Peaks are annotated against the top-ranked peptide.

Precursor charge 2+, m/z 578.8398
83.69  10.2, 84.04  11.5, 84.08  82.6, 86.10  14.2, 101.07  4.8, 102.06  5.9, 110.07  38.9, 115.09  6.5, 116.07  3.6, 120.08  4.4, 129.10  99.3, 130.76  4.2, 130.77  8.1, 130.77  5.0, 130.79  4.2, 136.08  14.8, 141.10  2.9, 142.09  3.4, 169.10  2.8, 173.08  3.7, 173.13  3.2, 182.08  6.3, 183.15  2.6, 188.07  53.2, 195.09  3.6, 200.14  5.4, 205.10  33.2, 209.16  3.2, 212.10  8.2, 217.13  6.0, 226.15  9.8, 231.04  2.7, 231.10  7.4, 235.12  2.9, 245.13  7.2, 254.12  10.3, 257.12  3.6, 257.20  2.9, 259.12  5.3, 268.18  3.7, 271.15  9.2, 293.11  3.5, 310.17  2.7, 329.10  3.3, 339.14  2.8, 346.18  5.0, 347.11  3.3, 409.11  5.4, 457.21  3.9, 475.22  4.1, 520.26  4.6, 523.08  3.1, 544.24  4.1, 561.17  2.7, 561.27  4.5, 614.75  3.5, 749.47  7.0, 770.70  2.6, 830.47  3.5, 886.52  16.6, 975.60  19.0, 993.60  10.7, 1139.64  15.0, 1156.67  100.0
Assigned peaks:
| m/z | ion |
|---|---|
| 84.08 | immonium K-NH3 |
| 86.10 | immonium L/I |
| 110.07 | immonium H |
| 136.08 | immonium Y |
| 182.08 | y_1+ |
| 254.12 | b_2-NH3+ |
| 271.15 | b_2+ |
| 310.17 | y_2+ |
| 749.47 | y_6+ |
| 830.47 | b_7-NH3+ |
| 886.52 | y_7+ |
| 975.60 | b_8+ |
| 1156.67 | precursor+ |
Plausible peptides:
1. NRHGLIRKY [very likely]
Chemical formula: C51H85N19O12 | Monoisotopic mass: 1155.6625 Da | Share of listed intensity explained: 43% | Bond coverage: 4 of 8 | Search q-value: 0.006 | Protein: Small ribosomal subunit protein uS14 (RPS29, P62273) | Position in protein: 26-34 | Precursor neutral mass: 1155.665 Da | Order taken from the database: N1-R2, G4-R7

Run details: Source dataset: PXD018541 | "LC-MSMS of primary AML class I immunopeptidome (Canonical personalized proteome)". The sample was obtained from Homo sapiens. Conditions of this sample: material: leukemic blasts; clinical group: acute myeloid leukemia; extract: MHC class I peptides. Prep note: protease digestion skipped. Instrument of acquisition: Q Exactive HF.